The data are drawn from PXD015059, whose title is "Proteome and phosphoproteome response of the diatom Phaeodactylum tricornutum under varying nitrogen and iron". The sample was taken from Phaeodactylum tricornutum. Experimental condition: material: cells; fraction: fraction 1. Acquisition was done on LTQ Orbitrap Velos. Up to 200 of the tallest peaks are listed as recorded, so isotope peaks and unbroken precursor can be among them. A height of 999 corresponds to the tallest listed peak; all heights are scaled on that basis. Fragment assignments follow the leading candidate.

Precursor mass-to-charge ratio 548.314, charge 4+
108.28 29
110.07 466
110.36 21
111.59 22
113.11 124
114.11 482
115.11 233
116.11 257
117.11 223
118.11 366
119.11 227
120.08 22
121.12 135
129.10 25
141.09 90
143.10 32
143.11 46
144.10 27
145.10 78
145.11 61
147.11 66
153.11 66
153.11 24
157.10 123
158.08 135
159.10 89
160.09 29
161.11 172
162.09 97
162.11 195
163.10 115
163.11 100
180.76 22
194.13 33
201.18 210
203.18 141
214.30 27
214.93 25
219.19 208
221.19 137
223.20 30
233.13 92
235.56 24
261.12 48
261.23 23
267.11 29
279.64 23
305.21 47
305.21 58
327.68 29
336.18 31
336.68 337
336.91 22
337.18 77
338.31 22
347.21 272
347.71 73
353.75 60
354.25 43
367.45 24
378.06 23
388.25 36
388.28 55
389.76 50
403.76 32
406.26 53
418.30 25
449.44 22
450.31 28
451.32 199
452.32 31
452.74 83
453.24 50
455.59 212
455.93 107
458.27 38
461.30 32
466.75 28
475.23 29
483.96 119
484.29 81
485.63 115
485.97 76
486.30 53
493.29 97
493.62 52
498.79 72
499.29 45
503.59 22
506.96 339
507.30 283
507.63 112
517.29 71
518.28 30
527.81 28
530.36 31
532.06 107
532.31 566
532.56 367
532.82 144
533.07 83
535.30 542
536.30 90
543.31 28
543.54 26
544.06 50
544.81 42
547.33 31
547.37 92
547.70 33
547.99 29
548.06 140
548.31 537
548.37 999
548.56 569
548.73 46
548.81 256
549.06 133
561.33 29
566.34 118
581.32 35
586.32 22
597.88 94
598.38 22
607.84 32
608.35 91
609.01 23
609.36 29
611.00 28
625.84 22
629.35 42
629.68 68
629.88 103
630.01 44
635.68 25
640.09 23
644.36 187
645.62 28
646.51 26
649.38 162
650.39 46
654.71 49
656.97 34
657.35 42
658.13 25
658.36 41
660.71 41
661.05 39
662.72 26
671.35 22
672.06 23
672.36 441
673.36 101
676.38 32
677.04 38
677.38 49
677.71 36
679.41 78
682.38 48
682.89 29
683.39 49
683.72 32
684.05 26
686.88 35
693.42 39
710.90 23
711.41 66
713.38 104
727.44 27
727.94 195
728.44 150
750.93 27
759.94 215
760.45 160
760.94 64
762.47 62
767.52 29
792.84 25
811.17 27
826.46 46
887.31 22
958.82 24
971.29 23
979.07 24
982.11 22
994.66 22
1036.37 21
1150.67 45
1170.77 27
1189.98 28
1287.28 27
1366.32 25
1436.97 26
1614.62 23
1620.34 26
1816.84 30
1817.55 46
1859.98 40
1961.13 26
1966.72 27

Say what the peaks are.
H immonium (110.07); reporter ion (113.11); reporter ion (114.11); reporter ion (115.11); reporter ion (116.11); reporter ion (117.11); reporter ion (118.11); reporter ion (119.11); reporter ion (121.12); whole tag (305.21); b_3-H2O²⁺ (327.68); b_3²⁺ (336.68); b_3²⁺ 13C (337.18); b_1 (406.26); y_1 (451.32); y_1 13C (452.32); b_6³⁺ (455.59); b_6³⁺ 13C (455.93); b_7³⁺ (493.29); b_7³⁺ 13C (493.62); y_7³⁺ (506.96); y_7³⁺ 13C (507.30); y_7³⁺ 13C2 (507.63); b_2-H2O (517.29); precursor-CH4SO⁴⁺ (532.31); precursor-CH4SO⁴⁺ 13C (532.56); precursor-CH4SO⁴⁺ 13C2 (532.82); precursor-CH4SO⁴⁺ 13C3 (533.07); b_2 (535.30); b_2 13C (536.30); precursor-NH3⁴⁺ (544.06); precursor⁴⁺ (548.31); precursor⁴⁺ 13C (548.56); precursor⁴⁺ 13C2 (548.81); precursor⁴⁺ 13C3 (549.06); y_2 (566.34); y_5-CH4SO²⁺ (597.88); y_5-CH4SO²⁺ 13C (598.38); y_5²⁺ (629.88); a_3 (644.36); y_3-CH4SO (649.38); y_3-CH4SO 13C (650.39); b_3 (672.36); b_3 13C (673.36); y_6-CH4SO²⁺ (679.41); b_6²⁺ (682.89); PYK(itraq8) internal (693.42); y_6²⁺ (711.41); y_3 (713.38); y_7-CH4SO²⁺ (727.94); y_7-CH4SO²⁺ 13C (728.44); y_7-H2O²⁺ (750.93); y_7²⁺ (759.94); y_7²⁺ 13C (760.45); y_7²⁺ 13C2 (760.94); y_4-CH4SO (762.47); y_4 (826.46)

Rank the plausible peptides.
(itraq8)-TEHPYK(itraq8)IM(ox)DK(itraq8)
Confidence in the match: 99%

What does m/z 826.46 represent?
That peak, m/z 826.46, is y_4: the last 4 residues (IMDK), charge 1+.